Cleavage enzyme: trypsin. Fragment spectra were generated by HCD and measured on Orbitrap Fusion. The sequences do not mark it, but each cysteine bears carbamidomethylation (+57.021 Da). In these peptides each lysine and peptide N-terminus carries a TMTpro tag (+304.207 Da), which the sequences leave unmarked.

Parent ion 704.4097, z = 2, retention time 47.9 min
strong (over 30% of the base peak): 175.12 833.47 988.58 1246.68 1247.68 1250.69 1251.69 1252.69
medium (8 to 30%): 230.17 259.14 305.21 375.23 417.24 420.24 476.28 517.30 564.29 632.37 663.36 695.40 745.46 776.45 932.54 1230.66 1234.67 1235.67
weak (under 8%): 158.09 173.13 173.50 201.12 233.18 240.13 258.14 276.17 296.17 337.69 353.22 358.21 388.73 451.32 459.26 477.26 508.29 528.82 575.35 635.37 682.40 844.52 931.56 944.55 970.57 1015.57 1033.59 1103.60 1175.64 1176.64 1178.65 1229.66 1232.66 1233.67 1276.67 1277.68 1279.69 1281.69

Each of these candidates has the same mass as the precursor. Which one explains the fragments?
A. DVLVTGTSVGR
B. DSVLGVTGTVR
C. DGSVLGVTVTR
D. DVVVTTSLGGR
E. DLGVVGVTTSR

(C)
b and y ions matched to peaks: 3 for A, 7 for B, 18 for C, 3 for D and 3 for E.

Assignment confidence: 0.99
Interpreted peaks: y10 988.58 | y1 175.12 | b6 833.47 | b4 663.36 | b1 420.24 | y2-NH3 259.14 | b5 776.45 | b3 564.29 | prec-H2O^2 695.40 | y6 632.37 | b7 932.54 | y7 745.46 | cleaved tag 305.21 | y3 375.23 | y4 476.28 | y2 276.17 | y1-NH3 158.09 | int(GVT-H2O) 240.13 | int(VT) 201.12 | y3-NH3 358.21 | b8-H2O 1015.57 | int(GVT) 258.14 | y10-H2O 970.57 | y8 844.52 | b8 1033.59 | a4 635.37 | int(VT-CO) 173.13 | b2-H2O 459.26 | y9 931.56 | b2 477.26 | y5 575.35